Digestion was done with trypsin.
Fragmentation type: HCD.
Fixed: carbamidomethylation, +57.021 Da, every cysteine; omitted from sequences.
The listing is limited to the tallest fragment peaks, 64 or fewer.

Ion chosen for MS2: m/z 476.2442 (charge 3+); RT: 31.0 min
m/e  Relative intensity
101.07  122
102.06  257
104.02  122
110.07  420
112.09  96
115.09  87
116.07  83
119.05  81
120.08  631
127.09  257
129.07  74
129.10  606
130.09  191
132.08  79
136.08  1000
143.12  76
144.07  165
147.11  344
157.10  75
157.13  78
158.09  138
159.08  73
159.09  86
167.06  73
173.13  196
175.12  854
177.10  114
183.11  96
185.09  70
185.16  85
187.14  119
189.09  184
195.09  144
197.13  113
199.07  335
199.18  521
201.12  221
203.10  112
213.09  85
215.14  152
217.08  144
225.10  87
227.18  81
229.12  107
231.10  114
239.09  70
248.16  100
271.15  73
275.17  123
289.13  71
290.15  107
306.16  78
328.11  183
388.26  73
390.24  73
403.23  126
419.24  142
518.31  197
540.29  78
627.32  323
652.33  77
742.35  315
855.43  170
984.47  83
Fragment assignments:
175.12,y1
290.15,y2
403.23,y3
540.29,y4
627.32,y5
742.35,y6
855.43,y7
984.47,y8
227.18,b2
158.09,y1-NH3
199.18,a2
102.06,imm E
110.07,imm H
112.09,imm R-NH3
First choice: LLDTEIDSHIDR (confidence 99%)
Molecular formula: C60H99N17O23
Monoisotopic mass: 1425.7100 Da
Bond coverage: 9 of 11